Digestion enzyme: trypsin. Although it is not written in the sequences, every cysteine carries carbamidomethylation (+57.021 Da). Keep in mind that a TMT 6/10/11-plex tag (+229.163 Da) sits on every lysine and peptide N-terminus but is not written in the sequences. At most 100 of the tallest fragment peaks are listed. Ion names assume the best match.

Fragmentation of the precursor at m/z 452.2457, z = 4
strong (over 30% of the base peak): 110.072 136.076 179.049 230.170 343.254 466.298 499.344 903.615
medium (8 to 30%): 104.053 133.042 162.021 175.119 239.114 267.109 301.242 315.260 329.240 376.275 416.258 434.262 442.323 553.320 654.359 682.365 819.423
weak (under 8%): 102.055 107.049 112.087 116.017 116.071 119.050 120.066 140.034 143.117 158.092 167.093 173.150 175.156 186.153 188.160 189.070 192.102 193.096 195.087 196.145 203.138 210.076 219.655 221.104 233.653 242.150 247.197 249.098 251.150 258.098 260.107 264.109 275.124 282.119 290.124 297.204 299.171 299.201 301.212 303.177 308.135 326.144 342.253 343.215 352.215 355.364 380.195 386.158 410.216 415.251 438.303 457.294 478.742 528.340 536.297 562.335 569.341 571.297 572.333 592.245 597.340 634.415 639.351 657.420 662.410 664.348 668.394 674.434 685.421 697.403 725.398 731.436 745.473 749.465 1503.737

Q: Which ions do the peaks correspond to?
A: 136.076 = imm. Y, 110.072 = imm. H, 230.170 = cleaved tag, 343.254 = b1, 499.344 = b3, 315.260 = a1, 819.423 = y6, 175.119 = y1, 442.323 = b2, 416.258 = y3, 682.365 = y5, 553.320 = y4, 267.109 = internal HE, 239.114 = internal TH, 303.177 = y2, 662.410 = b4, 275.124 = internal HH, 249.098 = internal HE-H2O, 664.348 = y5-H2O, 112.087 = imm. R-NH3, 242.150 = internal LQ, 102.055 = imm. E, 634.415 = a4, 308.135 = internal STH-H2O, 221.104 = internal TH-H2O, 380.195 = internal EHL, 251.150 = internal HL, 326.144 = internal STH, 410.216 = y6 2+, 158.092 = y1-NH3, 536.297 = y4-NH3, 478.742 = y7 2+

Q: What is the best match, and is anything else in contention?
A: IVGYSTHHEHLQR, very high, 99%

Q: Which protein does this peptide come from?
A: Mitogen-activated protein kinase kinase kinase 4 (MAP3K4, Q9Y6R4), residues 334 to 346.

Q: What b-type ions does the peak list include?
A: b1, b2, b3 and b4.

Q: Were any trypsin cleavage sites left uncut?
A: None present.